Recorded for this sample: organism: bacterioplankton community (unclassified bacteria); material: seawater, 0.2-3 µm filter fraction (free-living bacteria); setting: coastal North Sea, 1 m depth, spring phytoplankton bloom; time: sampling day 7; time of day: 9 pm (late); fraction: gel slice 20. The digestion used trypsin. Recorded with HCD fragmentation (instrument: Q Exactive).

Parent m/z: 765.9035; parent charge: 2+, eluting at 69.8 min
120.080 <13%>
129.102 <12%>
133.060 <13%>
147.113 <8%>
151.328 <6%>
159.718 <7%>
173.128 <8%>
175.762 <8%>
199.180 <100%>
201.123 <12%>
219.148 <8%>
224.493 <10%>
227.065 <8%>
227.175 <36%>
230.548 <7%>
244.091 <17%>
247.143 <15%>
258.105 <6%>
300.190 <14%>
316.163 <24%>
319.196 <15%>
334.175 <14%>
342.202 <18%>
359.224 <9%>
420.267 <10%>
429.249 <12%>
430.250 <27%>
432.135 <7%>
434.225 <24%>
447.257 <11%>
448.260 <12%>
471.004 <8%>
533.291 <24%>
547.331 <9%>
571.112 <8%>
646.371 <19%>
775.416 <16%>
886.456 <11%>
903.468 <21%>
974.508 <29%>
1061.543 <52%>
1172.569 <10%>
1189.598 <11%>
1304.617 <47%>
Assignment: LIDQSAQEIVDTAK [very strong, 99%]
Chemical formula: C65H111N17O25
Calculated monoisotopic mass: 1529.7937 Da
Matched intensity: 65%
Precursor neutral mass: 1529.792 Da
Order not shown by the fragments: T12-A13
Matched peaks:
129.102  y_1-H2O
147.113  y_1
199.180  a_2
201.123  y_2-NH3
227.175  b_2
244.091  int(DQ)
258.105  int(QE)
319.196  y_3
342.202  b_3
434.225  y_4
533.291  y_5
646.371  y_6
775.416  y_7
886.456  y_8-NH3
903.468  y_8
974.508  y_9
1061.543  y_10
1172.569  y_11-NH3
1189.598  y_11
1304.617  y_12